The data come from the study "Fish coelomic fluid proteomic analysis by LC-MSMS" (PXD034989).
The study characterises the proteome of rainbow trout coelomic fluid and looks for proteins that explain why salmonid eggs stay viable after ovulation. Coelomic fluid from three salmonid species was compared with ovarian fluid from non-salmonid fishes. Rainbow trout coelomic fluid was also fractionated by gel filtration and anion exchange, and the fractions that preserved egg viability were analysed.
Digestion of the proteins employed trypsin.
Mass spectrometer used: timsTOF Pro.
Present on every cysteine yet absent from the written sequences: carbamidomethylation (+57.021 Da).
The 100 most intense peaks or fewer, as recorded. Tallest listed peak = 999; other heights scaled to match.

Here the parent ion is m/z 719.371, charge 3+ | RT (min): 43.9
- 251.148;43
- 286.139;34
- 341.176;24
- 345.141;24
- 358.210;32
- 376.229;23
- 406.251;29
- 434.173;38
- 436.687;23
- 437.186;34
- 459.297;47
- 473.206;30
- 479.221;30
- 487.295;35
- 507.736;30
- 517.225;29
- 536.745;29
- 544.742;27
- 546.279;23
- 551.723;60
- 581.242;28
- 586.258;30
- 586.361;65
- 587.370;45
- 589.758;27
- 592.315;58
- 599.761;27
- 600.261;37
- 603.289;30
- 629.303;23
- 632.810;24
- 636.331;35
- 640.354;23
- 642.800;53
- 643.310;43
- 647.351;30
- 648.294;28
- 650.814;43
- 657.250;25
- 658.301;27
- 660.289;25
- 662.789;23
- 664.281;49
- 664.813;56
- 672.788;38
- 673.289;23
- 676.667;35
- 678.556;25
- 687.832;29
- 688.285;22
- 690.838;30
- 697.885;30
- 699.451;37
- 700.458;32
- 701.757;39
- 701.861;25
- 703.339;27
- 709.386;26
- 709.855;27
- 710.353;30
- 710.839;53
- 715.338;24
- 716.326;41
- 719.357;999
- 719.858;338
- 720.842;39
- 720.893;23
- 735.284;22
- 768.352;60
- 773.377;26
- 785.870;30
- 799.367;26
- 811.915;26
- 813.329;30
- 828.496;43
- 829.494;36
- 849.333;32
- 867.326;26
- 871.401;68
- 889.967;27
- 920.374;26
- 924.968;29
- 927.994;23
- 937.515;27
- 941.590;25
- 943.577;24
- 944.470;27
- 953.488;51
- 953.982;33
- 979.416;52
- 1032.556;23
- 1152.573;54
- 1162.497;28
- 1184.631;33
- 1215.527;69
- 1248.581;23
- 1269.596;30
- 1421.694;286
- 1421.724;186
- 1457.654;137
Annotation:
y5 487.295
y6 586.361
y7 699.451
y8 828.496
y9 941.590
y17^2 924.968
y18^2 953.488
b2 251.148
b8 871.401
b11 1215.527
b12^2 664.813
b13 1457.654
b14^2 785.870
y15-H2O^2 811.915
y18-H2O^2 944.470
b6-H2O 629.303
b7-H2O 716.326
b11-NH3^2 599.761
int(NTE) 345.141
b11-NH3^2 M+1 600.261
y7 M+1 700.458
y8 M+1 829.494
y18^2 M+1 953.982
Ranked matches:
1) LHGAHMSHNTELEIVGLAAR - 0.90
Modified residues: none; Monoisotopic mass: 2155.0957 Da; Matched intensity: 19%; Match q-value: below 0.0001; Protein: Apolipoprotein Bb, tandem duplicate 1 (APOB, A0A674EHA9); Position in protein: 1765-1784; Measured neutral mass: 2155.091 Da